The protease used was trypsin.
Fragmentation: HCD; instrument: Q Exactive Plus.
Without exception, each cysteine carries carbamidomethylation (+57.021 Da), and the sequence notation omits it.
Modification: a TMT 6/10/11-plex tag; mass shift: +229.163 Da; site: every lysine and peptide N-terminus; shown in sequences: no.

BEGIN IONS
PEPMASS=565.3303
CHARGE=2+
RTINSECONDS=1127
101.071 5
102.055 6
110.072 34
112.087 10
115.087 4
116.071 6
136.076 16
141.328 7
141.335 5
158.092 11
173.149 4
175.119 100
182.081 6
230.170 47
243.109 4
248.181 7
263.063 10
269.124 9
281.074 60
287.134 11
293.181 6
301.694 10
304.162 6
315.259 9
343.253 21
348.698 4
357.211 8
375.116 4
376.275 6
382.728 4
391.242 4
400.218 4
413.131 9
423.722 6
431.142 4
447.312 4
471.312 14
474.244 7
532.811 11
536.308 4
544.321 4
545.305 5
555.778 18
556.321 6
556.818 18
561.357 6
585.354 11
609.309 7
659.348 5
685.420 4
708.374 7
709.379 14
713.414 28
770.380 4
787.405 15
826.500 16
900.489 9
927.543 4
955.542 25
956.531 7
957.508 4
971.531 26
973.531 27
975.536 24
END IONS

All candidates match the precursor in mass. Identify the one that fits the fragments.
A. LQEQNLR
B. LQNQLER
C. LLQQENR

LQNQLER (B).

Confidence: 0.99
Peak annotations: 175.119 is y1 | 230.170 is whole tag | 713.414 is b4 | 955.542 is b6 | 343.253 is b1 | 556.818 is precursor-NH3 2+ | 826.500 is b5 | 787.405 is y6 | 471.312 is b2 | 158.092 is y1-NH3 | 585.354 is b3 | 287.134 is y2-NH3 | 112.087 is Imm-R-NH3 | 315.259 is a1 | 102.055 is Imm-E | 304.162 is y2 | 556.321 is precursor-H2O 2+ | 101.071 is Imm-Q | 545.305 is y4 | 659.348 is y5 | 400.218 is y3-NH3 | 770.380 is y6-NH3 | 685.420 is a4 | 927.543 is a6